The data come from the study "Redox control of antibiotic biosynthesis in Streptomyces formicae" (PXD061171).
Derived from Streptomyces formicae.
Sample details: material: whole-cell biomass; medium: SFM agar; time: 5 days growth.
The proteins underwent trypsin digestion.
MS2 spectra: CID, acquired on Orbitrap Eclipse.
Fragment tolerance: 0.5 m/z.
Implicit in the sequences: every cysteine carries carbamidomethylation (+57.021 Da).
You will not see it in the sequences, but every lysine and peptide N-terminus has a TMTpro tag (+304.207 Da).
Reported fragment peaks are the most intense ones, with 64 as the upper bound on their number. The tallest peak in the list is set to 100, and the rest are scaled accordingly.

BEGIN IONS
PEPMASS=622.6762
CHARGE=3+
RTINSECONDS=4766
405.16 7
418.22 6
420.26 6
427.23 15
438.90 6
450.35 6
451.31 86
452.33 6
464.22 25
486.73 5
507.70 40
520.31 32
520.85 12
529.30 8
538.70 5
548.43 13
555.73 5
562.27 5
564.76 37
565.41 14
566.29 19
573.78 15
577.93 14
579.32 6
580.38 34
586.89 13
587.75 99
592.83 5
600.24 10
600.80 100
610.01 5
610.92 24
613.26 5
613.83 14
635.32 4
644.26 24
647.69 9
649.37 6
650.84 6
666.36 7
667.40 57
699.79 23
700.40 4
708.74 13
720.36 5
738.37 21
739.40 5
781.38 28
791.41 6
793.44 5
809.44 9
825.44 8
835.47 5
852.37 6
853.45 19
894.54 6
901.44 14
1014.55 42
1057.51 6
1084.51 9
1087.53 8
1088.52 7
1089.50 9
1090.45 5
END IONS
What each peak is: y1+ = 451.31; y2+ = 566.29; y4+ = 738.37; y5+ = 809.44; y5++ = 405.16; y6++ = 486.73; y8++ = 586.89; b2+ = 565.41; b4+ = 793.44; b5+ = 894.54; b6+ = 1057.51; b7++ = 564.76; b9++ = 650.84; b10++ = 708.74; y4-H2O+ = 720.36; y8-H2O++ = 577.93; b6-H2O++ = 520.31; a3+ = 666.36; y4+ M+1 = 739.40
ID: FLEVTYAN[+0.9840]GDK - secure
PTMs: deamidation on N8 | Calculated monoisotopic mass: 1865.0068 Da | Precursor error: -0.0 ppm | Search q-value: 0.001 | From protein: AAA ATPase forming ring-shaped complexes (arc, A0A291Q4L0) | Location: 473-483 | Organism: Streptomyces formicae | Measured neutral mass: 1865.007 Da